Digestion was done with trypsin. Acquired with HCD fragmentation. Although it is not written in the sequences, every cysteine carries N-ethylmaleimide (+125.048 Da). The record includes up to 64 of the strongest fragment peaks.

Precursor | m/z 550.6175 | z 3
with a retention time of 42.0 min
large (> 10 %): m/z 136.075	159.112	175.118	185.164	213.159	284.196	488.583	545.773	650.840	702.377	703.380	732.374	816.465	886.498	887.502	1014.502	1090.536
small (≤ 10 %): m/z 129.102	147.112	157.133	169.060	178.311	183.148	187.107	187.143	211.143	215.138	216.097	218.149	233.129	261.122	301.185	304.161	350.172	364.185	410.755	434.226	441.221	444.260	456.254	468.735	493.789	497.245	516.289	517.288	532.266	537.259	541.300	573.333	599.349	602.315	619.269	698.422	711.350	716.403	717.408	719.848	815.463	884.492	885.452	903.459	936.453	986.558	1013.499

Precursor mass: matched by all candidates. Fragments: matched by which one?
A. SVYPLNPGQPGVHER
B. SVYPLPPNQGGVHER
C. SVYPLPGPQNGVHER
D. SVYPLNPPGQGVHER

Candidate C, SVYPLPGPQNGVHER.

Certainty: very strong
Fragment assignments:
175.118	y1
304.161	y2
441.221	y3
711.350	y6
936.453	y8
468.735	y8 2+
497.245	y9 2+
1090.536	y10
545.773	y10 2+
602.315	y11 2+
650.840	y12 2+
434.226	y12 3+
732.374	y13 2+
488.583	y13 3+
187.107	b2
350.172	b3
537.259	y10-NH3 2+
159.112	a2
136.075	Y immonium
Probably co-isolated: LVALEQQVAK/2 at m/z 549.83, with y1 147.112, b2 213.159, y2 218.149, b3 284.196, y5 573.333, y6 702.377, y7 815.463, y8 886.498